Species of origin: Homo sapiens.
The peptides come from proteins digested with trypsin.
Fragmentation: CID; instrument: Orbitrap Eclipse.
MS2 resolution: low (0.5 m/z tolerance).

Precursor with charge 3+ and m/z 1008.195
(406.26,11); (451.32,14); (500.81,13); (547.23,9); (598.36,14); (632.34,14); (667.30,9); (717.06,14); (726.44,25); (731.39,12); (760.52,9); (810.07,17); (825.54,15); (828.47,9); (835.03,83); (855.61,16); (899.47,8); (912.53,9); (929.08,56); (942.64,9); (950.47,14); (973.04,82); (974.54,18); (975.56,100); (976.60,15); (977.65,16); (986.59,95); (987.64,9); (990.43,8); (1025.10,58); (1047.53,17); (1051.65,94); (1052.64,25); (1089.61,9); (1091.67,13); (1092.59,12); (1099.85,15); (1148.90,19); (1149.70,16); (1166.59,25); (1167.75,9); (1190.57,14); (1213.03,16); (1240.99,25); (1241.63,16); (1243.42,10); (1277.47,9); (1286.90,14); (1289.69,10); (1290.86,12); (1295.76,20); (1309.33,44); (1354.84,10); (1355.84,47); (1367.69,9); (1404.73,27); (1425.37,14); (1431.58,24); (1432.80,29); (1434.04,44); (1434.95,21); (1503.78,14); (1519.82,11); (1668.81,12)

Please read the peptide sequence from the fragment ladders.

The precursor has m/z 1008.195 and charge 3+, which gives a neutral mass of 3021.563 Da.

y series from the C-terminal end, starting value H2O + H+ (19.018):
y1 451.32: +432.30 = K(+304.21)
y2 598.36: +147.04 = F
y3 726.44: +128.08 = Q
y4 825.54: +99.10 = V
y6 1051.65: +226.11 = a gap (could be E + P, or L/I + L/I, in either order)
y7 1166.59: +114.94 = D
y8 1295.76: +129.17 = E
y9 1432.80: +137.04 = H
y10 1519.82: +87.02 = S
What remains between the final y ion and the whole peptide (MH+)? 1502.75 = a stretch of undetermined residues

b series, N-terminal end first, starting from the mass of a proton (1.007):
b1 406.26: +405.25 = T with the terminal +304.21
b3 632.34: +226.08 = a gap (could be E + P, or L/I + L/I, in either order)
b4 731.39: +99.05 = V
b 1091.67: +360.28 = a stretch of undetermined residues
b 1190.57: +98.90 = V
b 1289.69: +99.12 = V
b 1404.73: +115.04 = D
b 1503.78: +99.05 = V

Result: [+304.2071]-T(226.08 Da)V(360.28 Da)VVDVSHED(226.11 Da)VQFK[+304.2071], incomplete where a mass is shown.

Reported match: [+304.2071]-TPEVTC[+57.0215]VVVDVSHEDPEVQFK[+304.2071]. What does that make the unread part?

226.08 Da is PE, whose residues add up to 226.095.
360.28 Da is TC[+57.0215]V, whose residues add up to 360.147.
226.11 Da is PE, whose residues add up to 226.095.
Peptide mass: 3021.561 Da (calculated).

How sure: 99%
Marked peaks:
  986.59 b15++
  1051.65 y6
  929.08 b14++
  1309.33 y20++
  1432.80 y9
  1404.73 b10
  726.44 y3
  1052.64 y6 M+1
  1166.59 y7
  1295.76 y8
  974.54 b6-H2O
  810.07 y11++
  855.61 b13-H2O++
  977.65 b15-H2O++
  1213.03 b19++
  825.54 y4
  1099.85 b17++
  1286.90 b20++
  632.34 b3
  1190.57 b8
  451.32 y1
  598.36 y2
  1503.78 b11
  717.06 y9++
  1091.67 b7
  731.39 b4
  1519.82 y10
  406.26 b1
  1289.69 b9
  760.52 y10++
  1167.75 y7 M+1